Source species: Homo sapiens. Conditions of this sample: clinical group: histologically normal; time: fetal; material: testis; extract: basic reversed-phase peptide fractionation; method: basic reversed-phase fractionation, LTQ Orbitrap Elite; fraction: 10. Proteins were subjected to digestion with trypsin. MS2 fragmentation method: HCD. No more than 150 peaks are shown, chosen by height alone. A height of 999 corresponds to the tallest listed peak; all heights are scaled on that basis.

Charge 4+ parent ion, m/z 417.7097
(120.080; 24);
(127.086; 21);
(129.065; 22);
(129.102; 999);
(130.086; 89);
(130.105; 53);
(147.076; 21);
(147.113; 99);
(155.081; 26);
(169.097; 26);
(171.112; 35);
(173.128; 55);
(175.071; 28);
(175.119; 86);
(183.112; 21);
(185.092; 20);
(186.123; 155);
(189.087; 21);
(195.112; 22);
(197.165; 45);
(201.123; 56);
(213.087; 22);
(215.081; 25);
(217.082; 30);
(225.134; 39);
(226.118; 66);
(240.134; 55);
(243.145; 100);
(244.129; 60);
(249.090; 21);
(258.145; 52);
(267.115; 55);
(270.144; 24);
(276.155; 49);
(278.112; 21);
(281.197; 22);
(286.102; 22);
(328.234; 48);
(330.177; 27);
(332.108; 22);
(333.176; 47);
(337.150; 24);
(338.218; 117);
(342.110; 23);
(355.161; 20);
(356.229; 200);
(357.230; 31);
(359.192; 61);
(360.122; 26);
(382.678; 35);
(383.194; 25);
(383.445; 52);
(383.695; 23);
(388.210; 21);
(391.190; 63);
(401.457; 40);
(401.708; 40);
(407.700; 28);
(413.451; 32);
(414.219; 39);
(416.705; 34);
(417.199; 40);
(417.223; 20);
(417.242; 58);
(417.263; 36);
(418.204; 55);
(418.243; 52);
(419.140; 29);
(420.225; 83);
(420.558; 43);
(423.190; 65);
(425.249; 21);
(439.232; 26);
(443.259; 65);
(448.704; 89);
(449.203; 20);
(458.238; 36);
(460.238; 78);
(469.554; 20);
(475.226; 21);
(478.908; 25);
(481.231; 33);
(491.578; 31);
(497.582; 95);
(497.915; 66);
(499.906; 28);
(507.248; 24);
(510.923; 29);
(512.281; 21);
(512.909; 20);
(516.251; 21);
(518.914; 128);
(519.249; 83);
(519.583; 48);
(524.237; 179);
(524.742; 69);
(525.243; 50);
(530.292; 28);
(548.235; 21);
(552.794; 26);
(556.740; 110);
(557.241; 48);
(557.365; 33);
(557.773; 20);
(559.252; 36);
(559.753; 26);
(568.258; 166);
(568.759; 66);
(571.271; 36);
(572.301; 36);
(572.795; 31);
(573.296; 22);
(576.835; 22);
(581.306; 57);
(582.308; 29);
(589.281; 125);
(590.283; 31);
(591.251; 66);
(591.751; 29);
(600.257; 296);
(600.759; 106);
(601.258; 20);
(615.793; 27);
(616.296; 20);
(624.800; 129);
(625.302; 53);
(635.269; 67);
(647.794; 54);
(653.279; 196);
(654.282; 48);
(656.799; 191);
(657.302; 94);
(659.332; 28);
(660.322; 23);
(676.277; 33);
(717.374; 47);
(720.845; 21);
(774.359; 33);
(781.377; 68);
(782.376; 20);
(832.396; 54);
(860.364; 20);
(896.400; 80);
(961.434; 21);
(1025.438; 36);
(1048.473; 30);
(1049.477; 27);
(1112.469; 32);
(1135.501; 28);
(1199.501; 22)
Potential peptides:
- LGGKLSSEDKETM(+15.99)EK - 99%
Bond coverage: 14 of 14; Protein match: Endoplasmic reticulum chaperone BiP (HSPA5, P11021); Protein positions: 582-596; Taxon: Homo sapiens; Neutral mass: 1666.810 Da; Residues whose order the peaks leave open: none
Fragment annotation: y1+ = 147.113; y2+ = 276.155; y3+ = 423.190; y4+ = 524.237; y5+ = 653.279; y6+ = 781.377; y6++ = 391.190; y7+ = 896.400; y7++ = 448.704; y8+ = 1025.438; y9+ = 1112.469; y9++ = 556.740; y10+ = 1199.501; y10++ = 600.257; y11++ = 656.799; y12++ = 720.845; y13+++ = 499.906; y14+++ = 518.914; b2+ = 171.112; b4+ = 356.229; b11++ = 572.795; y1-H2O+ = 129.102; y1-NH3+ = 130.086; y2-H2O+ = 258.145; y3-CH4SO+ = 359.192; y4-CH4SO+ = 460.238; y5-CH4SO+ = 589.281; y5-H2O+ = 635.269; y6-CH4SO+ = 717.374; y6-NH3++ = 382.678; y7-CH4SO++ = 416.705; y9-CH4SO+ = 1048.473; y9-CH4SO++ = 524.742; y10-CH4SO+ = 1135.501; y10-CH4SO++ = 568.258; y10-H2O++ = 591.251; y11-CH4SO++ = 624.800; y11-H2O++ = 647.794; b4-H2O+ = 338.218; a4+ = 328.234; parent-CH4SO++++ = 401.708; parent-NH3++++ = 413.451; internal GGK = 243.145; internal SED = 332.108; internal LSSE = 417.199; internal SSED = 419.140; y1-H2O+ 13C = 130.105; b4+ 13C = 357.230; y7++ 13C = 449.203; y14+++ 13C = 519.249; y14+++ 13C2 = 519.583; y9-CH4SO++ 13C = 525.243; y9++ 13C = 557.241; y10-CH4SO++ 13C = 568.759; b11++ 13C = 573.296; y5-CH4SO+ 13C = 590.283; y10-H2O++ 13C = 591.751; y10++ 13C = 600.759; y10++ 13C2 = 601.258; y11-CH4SO++ 13C = 625.302; y5+ 13C = 654.282; y11++ 13C = 657.302; y6+ 13C = 782.376; y9-CH4SO+ 13C = 1049.477